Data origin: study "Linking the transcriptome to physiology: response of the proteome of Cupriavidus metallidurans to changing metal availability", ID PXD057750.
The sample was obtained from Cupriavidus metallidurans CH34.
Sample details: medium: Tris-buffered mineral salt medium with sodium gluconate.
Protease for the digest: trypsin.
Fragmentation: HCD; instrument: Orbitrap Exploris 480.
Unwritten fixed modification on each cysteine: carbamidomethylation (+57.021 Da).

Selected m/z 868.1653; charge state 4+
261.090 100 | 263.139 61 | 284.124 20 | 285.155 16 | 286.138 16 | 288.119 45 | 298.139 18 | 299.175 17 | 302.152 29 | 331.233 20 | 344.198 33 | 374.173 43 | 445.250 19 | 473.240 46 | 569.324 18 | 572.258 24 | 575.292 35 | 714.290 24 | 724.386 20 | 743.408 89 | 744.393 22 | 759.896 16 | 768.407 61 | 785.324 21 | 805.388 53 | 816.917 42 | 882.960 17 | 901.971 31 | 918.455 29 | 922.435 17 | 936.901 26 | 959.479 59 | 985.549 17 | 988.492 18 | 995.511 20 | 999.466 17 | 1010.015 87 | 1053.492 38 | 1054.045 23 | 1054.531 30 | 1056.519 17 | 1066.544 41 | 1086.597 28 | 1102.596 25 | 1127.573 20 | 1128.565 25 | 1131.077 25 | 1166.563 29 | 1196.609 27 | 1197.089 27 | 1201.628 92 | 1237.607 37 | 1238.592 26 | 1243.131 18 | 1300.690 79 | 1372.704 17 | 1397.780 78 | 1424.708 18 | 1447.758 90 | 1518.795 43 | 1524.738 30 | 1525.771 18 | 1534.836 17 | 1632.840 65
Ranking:
  HVASM[Oxidation]GDANSTEFNLDTEHPVVALITEWVDR [0.90]
Modifications: oxidation on M5 | Error: +1.9 ppm | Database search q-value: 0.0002 | Protein: CTP synthase (pyrG, Q1LPI8) | Protein positions: 396-426 | Measured neutral mass: 3468.632 Da | Residues whose order the peaks leave open: H1-D7, N9-E12, N14-D16, T17-E18, P20-V22, A23-L24, T26-E27, W28-R31
Interpreted peaks: {"y4": 575.292, "b7": 714.290, "b8": 785.324, "y6": 805.388, "y15++": 882.960, "y7": 918.455, "y17-NH3++": 988.492, "y18++": 1054.045, "y9": 1102.596, "y19++": 1127.573, "y12": 1397.780, "y13": 1534.836}